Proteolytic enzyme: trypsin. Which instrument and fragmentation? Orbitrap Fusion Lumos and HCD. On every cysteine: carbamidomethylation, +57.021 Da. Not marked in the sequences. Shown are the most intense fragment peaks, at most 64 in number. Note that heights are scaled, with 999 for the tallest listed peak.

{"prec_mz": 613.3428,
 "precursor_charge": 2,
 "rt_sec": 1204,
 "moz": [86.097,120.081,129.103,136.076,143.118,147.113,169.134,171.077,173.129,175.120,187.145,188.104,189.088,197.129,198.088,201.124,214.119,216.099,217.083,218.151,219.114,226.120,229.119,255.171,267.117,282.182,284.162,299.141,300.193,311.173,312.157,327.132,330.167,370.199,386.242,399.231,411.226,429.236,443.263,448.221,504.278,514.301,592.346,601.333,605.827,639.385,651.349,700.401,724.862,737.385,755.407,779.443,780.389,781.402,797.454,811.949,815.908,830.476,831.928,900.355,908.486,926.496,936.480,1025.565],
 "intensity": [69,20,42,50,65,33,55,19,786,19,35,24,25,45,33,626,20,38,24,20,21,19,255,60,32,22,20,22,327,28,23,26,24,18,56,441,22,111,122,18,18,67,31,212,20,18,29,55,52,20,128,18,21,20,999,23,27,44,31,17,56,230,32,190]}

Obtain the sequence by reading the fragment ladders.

The precursor appears at m/z 613.3428 with charge 2+; its neutral mass is 1224.671 Da.

y series (read from the C-terminus; start 19.018, water plus a proton):
y1 147.113: +128.095 = K
y2 218.151: +71.038 = A
y4 386.242: +168.091 = a gap that fits A + P (order open)
y5 443.263: +57.021 = G
y6 514.301: +71.038 = A
y7 601.333: +87.032 = S
y8 700.401: +99.068 = V
y9 797.454: +97.053 = P
y10 926.496: +129.042 = E
y11 1025.565: +99.069 = V
Gap between the last y ion and the whole peptide (MH+): 200.11 = a gap that fits L/I + S, or T + V (order open)

b series, read from the N-terminus, beginning at a proton (1.007):
b2 201.124: +200.117 = a gap that fits L/I + S, or T + V (order open)
b3 300.193: +99.069 = V
b4 429.236: +129.043 = E

So far the sequence reads [200.117 Da]VEPVSAG[168.091 Da]AK, with masses in place of the unread parts.

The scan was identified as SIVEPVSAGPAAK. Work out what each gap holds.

- SI: calculated 200.116, observed 200.117
- PA: calculated 168.090, observed 168.091
Total: 1224.671 Da calculated, 1224.671 Da from the precursor.

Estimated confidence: confident, 99%
Fragment annotation:
147.113: y1
218.151: y2
386.242: y4
443.263: y5
514.301: y6
601.333: y7
700.401: y8
797.454: y9
399.231: y9++
926.496: y10
1025.565: y11
201.124: b2
300.193: b3
429.236: b4
129.103: y1-H2O
779.443: y9-H2O
908.486: y10-H2O
504.278: y11-H2O++
282.182: b3-H2O
411.226: b4-H2O
173.129: a2
169.134: int PV-CO
197.129: int PV
198.088: int SAG-H2O
216.099: int SAG
226.120: int AGP
229.119: int VE
284.162: int PVS
86.097: Imm-L/I